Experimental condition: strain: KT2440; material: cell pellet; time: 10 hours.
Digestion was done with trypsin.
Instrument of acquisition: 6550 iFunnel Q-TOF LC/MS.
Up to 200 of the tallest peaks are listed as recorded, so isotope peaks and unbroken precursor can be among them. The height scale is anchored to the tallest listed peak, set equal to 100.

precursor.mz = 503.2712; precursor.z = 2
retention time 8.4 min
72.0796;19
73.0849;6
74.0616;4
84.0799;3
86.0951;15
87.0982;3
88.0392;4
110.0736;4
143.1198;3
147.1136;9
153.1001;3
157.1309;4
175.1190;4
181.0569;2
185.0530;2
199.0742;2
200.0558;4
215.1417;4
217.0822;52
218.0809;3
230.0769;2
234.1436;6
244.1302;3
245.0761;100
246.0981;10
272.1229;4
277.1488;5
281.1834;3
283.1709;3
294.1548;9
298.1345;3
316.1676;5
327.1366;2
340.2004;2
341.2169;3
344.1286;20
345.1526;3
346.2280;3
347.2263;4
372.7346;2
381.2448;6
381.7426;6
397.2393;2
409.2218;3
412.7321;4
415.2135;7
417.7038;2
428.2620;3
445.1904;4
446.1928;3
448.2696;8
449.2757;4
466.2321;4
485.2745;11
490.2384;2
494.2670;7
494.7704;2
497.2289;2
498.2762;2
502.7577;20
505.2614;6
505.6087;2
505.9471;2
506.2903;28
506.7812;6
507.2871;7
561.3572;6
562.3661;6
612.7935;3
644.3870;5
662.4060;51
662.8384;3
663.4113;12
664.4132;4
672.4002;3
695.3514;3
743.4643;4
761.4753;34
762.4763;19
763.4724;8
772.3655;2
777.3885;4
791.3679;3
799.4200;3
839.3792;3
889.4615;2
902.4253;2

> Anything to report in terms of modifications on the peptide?
No, none.

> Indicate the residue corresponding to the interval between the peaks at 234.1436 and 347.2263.
Gap of 113.0827 observed, consistent with residue mass 113.0841 for leucine or isoleucine (L/I).

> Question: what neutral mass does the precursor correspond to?
First m/z − 1.00728, then × 2: 1004.528 Da.

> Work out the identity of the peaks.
[(147.1136, "y1 +K"), (234.1436, "y2 +S"), (347.2263, "y3 +L"), (448.2696, "y4 +T"), (561.3572, "y5 +L"), (281.1834, "y5^2"), (662.4060, "y6 +T"), (761.4753, "y7 +V"), (381.2448, "y7^2"), (245.0761, "b2 +DE"), (445.1904, "b4 +VT"), (644.3870, "y6-H2O"), (743.4643, "y7-H2O"), (88.0392, "a1"), (217.0822, "a2"), (494.2670, "prec-H2O^2"), (72.0796, "immonium V"), (84.0799, "immonium K-NH3"), (86.0951, "immonium L/I"), (87.0982, "immonium L/I M+1"), (381.7426, "y7^2 M+1"), (449.2757, "y4 M+1"), (494.7704, "prec-H2O^2 M+1"), (663.4113, "y6 M+1"), (664.4132, "y6 M+2"), (762.4763, "y7 M+1")]

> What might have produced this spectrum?
DEVTLTLSK
Confidence: 0.99

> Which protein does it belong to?
DNA-directed RNA polymerase subunit alpha (rpoA, Q88QL1), residues 96 to 104.

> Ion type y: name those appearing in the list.
y1, y2, y3, y4, y5, y6 and y7.

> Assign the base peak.
The ion b2 gives the peak at m/z 245.0761; it corresponds to the first 2 residues (DE), charge 1+.

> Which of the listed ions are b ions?
b2 and b4.